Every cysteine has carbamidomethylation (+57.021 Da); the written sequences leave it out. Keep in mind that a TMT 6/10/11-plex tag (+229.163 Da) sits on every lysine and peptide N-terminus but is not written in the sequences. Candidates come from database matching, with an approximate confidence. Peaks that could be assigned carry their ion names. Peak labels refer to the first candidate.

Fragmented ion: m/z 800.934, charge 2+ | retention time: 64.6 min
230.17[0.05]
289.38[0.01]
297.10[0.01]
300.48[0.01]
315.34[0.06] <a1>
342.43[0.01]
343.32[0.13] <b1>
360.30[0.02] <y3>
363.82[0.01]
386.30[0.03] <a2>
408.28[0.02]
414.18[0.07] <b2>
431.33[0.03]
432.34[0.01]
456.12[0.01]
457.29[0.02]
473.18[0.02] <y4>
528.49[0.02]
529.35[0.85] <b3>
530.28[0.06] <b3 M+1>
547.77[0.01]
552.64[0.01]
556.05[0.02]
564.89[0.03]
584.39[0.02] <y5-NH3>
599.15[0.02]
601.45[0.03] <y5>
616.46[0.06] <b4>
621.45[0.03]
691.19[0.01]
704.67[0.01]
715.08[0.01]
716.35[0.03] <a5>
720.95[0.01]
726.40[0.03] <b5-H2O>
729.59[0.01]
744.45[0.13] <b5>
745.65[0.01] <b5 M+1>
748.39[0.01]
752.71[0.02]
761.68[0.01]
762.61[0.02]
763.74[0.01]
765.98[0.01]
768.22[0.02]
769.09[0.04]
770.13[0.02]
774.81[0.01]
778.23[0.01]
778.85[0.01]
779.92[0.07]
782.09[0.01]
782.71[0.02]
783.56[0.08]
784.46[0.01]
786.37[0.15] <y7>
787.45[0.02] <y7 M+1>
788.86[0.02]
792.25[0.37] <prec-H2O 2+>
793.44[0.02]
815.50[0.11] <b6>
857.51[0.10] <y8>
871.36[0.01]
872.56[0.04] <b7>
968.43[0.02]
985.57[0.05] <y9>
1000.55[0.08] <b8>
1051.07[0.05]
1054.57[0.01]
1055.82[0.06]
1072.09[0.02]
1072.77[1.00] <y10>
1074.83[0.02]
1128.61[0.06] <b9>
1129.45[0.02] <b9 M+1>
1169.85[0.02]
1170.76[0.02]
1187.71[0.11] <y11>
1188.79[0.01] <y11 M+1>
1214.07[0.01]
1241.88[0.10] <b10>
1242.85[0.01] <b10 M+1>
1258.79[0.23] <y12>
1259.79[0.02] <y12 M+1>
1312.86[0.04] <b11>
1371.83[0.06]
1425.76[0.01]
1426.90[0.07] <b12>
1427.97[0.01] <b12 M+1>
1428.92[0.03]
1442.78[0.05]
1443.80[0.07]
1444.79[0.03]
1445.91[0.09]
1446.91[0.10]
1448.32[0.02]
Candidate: LADSQAGQQLANR, 0.99
Explained intensity: 73%
Bond coverage: 12 of 12
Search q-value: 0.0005
Protein: Hyaluronan/mRNA-binding protein domain-containing protein (PAPYR_10430, A0ABQ8U5Z8)
Neutral mass: 1599.853 Da
Peptide ends: one end was not made by the enzyme
Order taken from the database: none

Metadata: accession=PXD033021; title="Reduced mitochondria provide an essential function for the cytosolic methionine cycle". Derived from Paratrimastix pyriformis. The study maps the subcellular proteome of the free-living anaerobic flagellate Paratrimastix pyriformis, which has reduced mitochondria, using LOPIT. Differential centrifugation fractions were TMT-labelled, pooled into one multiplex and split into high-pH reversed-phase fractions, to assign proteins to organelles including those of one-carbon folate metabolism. Conditions of this sample: material: cells; tmt channels: differential centrifugation subcellular fractions (LOPIT). The enzyme used for digestion was trypsin. Data were collected with CID fragmentation on Orbitrap Fusion. Fragment m/z values are accurate only to about 0.5.